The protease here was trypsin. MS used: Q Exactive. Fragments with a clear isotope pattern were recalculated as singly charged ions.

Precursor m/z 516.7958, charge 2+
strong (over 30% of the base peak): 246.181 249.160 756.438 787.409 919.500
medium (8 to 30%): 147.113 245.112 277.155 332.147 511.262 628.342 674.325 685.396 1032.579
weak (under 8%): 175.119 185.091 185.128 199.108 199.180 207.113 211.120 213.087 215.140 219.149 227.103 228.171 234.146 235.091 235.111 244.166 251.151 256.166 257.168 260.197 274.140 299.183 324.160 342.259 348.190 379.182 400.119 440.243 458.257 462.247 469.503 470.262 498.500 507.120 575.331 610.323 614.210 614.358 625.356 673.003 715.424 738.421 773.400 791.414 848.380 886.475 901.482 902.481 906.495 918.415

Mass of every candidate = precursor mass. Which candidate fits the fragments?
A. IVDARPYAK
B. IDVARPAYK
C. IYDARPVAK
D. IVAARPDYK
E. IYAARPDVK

Choose E, IYAARPDVK. Matched b and y ions per candidate: 3 for A, 3 for B, 5 for C, 3 for D and 12 for E.

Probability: 99%
Fragment annotation: 147.113 y1; 185.091 internal-PD-CO; 213.087 internal-PD; 228.171 y2-H2O; 246.181 y2; 249.160 a2; 277.155 b2; 299.183 internal-AAR; 348.190 b3; 458.257 y4; 462.247 internal-YAAR; 575.331 b5; 614.358 y5; 685.396 y6; 738.421 y7-H2O; 756.438 y7; 787.409 b7; 886.475 b8; 901.482 y8-H2O; 902.481 y8-NH3; 919.500 y8; 1032.579 p